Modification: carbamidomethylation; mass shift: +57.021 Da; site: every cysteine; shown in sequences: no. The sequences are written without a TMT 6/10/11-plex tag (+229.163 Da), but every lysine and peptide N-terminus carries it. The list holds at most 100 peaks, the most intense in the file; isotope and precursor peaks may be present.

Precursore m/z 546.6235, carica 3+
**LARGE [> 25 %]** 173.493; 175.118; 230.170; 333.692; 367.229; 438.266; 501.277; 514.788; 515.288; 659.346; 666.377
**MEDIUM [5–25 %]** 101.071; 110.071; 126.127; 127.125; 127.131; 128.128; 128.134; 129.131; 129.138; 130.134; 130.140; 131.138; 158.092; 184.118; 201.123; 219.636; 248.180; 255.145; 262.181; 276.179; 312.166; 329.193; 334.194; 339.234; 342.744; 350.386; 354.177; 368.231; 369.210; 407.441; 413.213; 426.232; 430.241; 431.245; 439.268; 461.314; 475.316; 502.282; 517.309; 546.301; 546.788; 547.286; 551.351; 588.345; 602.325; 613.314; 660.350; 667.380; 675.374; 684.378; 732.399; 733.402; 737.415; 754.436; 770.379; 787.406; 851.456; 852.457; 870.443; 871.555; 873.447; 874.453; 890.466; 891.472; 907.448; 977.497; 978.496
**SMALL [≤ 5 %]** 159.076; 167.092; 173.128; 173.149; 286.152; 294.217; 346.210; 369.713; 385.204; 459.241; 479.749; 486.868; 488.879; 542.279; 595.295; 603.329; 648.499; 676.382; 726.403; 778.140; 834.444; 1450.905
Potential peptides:
1) HALDANQGTATGPR (almost certain)
Precursor mass error: +0.2 ppm; Intensity explained: 60%
What each peak is: 175.118 -> y1 +R, 329.193 -> y3 +GP, 430.241 -> y4 +T, 501.277 -> y5 +A, 602.325 -> y6 +T, 659.346 -> y7 +G, 787.406 -> y8 +Q, 367.229 -> b1 +H, 184.118 -> b1²⁺, 438.266 -> b2 +A, 219.636 -> b2²⁺, 551.351 -> b3 +L, 276.179 -> b3²⁺, 666.377 -> b4 +D, 333.692 -> b4²⁺, 737.415 -> b5 +A, 369.210 -> b5²⁺, 851.456 -> b6 +N, 426.232 -> b6²⁺, 158.092 -> y1-NH3, 255.145 -> y2-NH3, 312.166 -> y3-NH3, 413.213 -> y4-NH3, 770.379 -> y8-NH3, 385.204 -> y8-H2O²⁺, 339.234 -> a1, 159.076 -> int. GT, 101.071 -> Imm-Q, 110.071 -> Imm-H, 230.170 -> tag ion, 126.127 -> tag reporter, 127.125 -> tag reporter, 127.131 -> tag reporter, 128.128 -> tag reporter, 128.134 -> tag reporter, 129.131 -> tag reporter, 129.138 -> tag reporter, 130.134 -> tag reporter, 130.140 -> tag reporter, 131.138 -> tag reporter, 334.194 -> b4²⁺ M+1, 368.231 -> b1 M+1, 369.713 -> b5²⁺ M+1, 431.245 -> y4 M+1, 439.268 -> b2 M+1, 502.282 -> y5 M+1, 603.329 -> y6 M+1, 660.350 -> y7 M+1, 667.380 -> b4 M+1, 852.457 -> b6 M+1

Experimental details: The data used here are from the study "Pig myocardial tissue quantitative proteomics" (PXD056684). The analysed material came from Sus scrofa domesticus. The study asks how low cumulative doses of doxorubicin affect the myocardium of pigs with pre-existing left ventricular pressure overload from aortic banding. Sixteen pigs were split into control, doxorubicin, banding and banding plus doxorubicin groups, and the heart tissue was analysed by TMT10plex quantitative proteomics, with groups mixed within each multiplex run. Experimental condition: strain: Large White; material: myocardial tissue. Digestion: trypsin. Spectra were acquired by HCD fragmentation; the instrument was Orbitrap Fusion.